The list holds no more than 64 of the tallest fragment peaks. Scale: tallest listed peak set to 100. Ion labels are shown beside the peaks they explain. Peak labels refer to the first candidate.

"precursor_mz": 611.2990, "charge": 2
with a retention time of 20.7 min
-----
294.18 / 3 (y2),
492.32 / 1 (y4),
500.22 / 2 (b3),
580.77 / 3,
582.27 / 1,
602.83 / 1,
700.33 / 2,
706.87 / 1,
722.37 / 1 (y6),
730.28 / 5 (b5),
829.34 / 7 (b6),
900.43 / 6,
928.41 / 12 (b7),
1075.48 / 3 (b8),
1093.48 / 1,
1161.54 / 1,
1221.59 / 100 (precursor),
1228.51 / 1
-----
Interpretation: [+42.0106]-RWDDDVVFK, 80%

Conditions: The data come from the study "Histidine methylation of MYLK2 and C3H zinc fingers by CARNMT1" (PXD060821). Species in the dataset: Caenorhabditis elegans and Homo sapiens. The sample: strain: Flp-In T-REx 293 (HEK293-derived). Digestion protease: trypsin. Instrument = timsTOF Pro.